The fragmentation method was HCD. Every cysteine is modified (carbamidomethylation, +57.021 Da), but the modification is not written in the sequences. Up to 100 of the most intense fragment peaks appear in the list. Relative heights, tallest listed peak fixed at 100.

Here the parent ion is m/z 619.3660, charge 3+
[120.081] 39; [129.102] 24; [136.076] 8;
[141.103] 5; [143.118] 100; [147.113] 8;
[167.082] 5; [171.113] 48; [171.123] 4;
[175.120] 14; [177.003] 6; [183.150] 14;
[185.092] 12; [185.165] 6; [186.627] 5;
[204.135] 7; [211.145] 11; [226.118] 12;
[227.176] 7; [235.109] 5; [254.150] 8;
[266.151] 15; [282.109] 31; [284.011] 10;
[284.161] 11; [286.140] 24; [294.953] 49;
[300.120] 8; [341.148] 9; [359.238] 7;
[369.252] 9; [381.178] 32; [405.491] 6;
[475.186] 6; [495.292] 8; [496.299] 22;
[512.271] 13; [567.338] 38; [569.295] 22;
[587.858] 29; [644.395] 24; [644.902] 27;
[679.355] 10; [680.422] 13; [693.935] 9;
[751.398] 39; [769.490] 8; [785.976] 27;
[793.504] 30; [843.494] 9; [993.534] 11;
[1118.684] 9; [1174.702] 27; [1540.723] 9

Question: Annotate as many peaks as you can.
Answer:
143.118	a2
167.082	int. PS-H2O
171.113	b2
175.120	y1
185.092	int. PS
226.118	int. PQ
227.176	int. LL
266.151	int. PSV-H2O
282.109	int. DPS-H2O
284.161	int. PSV
286.140	b3
300.120	int. DPS
359.238	y3
496.299	y4
567.338	y5
569.295	b6
587.858	y11++
644.395	y12++
644.902	y12++ iso1
680.422	y6
693.935	y13++
785.976	y15++
793.504	y7
843.494	y16++
1174.702	y11

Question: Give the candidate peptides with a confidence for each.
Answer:
* GIDPSVIGPQVLLAHLAR: 0.99

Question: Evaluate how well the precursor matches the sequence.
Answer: Theory gives m/z 619.3633; the error is then +4.4 ppm.

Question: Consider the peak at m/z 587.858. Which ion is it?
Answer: Peak at m/z 587.858, assigned y11++: the last 11 residues (GPQVLLAHLAR), charge 2+.

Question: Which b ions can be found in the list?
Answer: b2, b3 and b6.